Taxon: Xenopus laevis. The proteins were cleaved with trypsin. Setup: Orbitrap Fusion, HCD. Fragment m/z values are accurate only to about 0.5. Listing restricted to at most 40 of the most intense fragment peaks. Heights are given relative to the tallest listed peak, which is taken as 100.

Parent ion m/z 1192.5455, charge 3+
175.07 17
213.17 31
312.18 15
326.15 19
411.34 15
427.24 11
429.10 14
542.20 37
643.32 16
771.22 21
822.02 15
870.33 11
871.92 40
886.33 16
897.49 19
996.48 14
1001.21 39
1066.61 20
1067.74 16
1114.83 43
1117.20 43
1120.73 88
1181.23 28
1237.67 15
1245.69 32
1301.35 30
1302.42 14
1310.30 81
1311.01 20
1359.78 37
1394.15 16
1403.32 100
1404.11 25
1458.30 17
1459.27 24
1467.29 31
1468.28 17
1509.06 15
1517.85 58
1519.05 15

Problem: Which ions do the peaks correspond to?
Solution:
| m/z | ion |
|---|---|
| 1403.32 | y26++ |
| 1120.73 | y31+++ |
| 1310.30 | y24++ |
| 1517.85 | y28++ |
| 1117.20 | y21++ |
| 1001.21 | y19++ |
| 542.20 | b5 |
| 1359.78 | y25++ |
| 1245.69 | y23++ |
| 1467.29 | y27++ |
| 771.22 | b7 |
| 1066.61 | y20++ |
| 897.49 | y7 |
| 175.07 | y1 |
| 1458.30 | y27-H2O++ |
| 886.33 | y16++ |
| 643.32 | b6 |
| 1394.15 | y26-H2O++ |
| 411.34 | y3 |
| 312.18 | y2 |
| 822.02 | y15++ |
| 429.10 | b4 |
| 996.48 | y8 |

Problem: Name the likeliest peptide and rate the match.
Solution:
1. TDPDLTQSVEQETMGTAESSAASDKVEEVEVHR (confidence 99%)

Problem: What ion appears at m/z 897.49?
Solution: The signal at m/z 897.49 corresponds to y7, namely the last 7 residues (EEVEVHR), charge 1+.

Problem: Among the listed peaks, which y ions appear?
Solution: y1, y2, y3, y7, y8, y15, y16, y19, y20, y21, y23, y24, y25, y26, y27, y28 and y31.

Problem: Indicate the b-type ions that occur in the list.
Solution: b4, b5, b6 and b7.

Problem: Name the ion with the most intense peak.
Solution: That peak, m/z 1403.32, is y26++: the last 26 residues (SVEQETMGTAESSAASDKVEEVEVHR), charge 2+.